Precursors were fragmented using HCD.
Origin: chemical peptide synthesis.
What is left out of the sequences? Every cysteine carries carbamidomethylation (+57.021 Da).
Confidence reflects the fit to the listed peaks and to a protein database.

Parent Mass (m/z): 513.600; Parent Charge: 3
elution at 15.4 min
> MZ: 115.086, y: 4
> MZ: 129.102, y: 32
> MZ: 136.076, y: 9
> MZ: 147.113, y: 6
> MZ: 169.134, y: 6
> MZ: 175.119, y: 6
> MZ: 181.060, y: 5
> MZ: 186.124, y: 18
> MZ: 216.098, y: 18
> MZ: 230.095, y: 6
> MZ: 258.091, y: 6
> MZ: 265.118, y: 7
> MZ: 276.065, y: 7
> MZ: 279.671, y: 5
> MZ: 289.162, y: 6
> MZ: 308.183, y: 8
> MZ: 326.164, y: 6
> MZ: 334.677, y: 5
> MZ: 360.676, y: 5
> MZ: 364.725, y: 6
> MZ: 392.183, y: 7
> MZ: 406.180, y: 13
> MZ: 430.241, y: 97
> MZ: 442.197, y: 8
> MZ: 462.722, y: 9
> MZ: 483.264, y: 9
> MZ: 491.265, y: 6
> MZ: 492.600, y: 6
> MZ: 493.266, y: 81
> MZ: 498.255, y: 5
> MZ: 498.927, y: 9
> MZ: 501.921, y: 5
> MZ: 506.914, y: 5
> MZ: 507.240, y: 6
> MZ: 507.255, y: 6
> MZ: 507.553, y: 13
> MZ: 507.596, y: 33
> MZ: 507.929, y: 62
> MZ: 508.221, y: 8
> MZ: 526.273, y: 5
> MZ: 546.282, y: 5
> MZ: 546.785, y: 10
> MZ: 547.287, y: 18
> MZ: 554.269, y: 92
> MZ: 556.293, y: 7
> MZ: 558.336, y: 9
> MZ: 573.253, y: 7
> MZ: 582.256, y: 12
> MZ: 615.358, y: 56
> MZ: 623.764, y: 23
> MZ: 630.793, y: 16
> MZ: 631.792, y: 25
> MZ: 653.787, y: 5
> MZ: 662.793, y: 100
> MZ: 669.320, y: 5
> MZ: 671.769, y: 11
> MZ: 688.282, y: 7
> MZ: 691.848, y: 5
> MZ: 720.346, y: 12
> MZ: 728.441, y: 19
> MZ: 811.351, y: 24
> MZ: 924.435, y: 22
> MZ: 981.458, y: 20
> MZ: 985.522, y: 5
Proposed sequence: RNGPEPCLGKPGTR (confidence 0.99)
Elemental formula: C63H107N23O20S | Monoisotopic mass: 1537.7783 Da | Measured neutral mass: 1537.778 Da
Peak annotations: y1 175.119, y4 430.241, y5 558.336, y5++ 279.671, y6 615.358, y6++ 308.183, y7 728.441, y7++ 364.725, y9 985.522, y9++ 493.266, y13++ 691.848, b5 554.269, b6++ 326.164, b7 811.351, b7++ 406.180, b8 924.435, b8++ 462.722, b9 981.458, a5 526.273, parent-H2O+++ 507.596, parent-NH3+++ 507.929, int. GK 186.124, int. PC-CO 230.095, int. PC 258.091, int. PCLGK 556.293